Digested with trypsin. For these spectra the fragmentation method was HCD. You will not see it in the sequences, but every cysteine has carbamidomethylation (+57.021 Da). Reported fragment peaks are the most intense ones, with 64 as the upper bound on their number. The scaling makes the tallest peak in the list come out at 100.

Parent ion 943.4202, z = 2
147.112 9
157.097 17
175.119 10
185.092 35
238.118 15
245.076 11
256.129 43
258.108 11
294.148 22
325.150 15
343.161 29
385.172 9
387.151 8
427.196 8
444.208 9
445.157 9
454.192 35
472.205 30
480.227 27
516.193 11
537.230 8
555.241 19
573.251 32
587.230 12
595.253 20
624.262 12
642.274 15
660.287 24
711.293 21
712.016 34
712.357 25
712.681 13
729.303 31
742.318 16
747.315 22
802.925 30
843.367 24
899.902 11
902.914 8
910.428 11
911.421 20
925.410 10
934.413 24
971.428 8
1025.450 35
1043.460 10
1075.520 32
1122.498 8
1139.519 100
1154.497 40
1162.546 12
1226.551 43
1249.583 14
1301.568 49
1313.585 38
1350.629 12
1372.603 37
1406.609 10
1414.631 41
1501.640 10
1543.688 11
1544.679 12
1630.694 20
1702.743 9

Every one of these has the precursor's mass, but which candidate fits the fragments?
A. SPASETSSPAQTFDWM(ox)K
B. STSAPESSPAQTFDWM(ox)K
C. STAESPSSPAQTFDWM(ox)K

Answer A: SPASETSSPAQTFDWM(ox)K.

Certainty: 0.99
Marked peaks: 147.112 y1 | 294.148 y2 | 480.227 y3 | 595.253 y4 | 742.318 y5 | 843.367 y6 | 971.428 y7 | 1139.519 y9 | 1226.551 y10 | 1313.585 y11 | 1414.631 y12 | 1630.694 y14 | 899.902 y16 2+ | 185.092 b2 | 256.129 b3 | 343.161 b4 | 472.205 b5 | 573.251 b6 | 660.287 b7 | 747.315 b8 | 1043.460 b11 | 1406.609 b14 | 1075.520 y9-CH4SO | 1122.498 y9-NH3 | 1162.546 y10-CH4SO | 1249.583 y11-CH4SO | 1350.629 y12-CH4SO | 238.118 b3-H2O | 325.150 b4-H2O | 454.192 b5-H2O | 555.241 b6-H2O | 642.274 b7-H2O | 729.303 b8-H2O | 1025.450 b11-H2O | 157.097 a2 | 444.208 a5 | 911.421 precursor-CH4SO 2+ | 934.413 precursor-H2O 2+ | 385.172 int(PASE)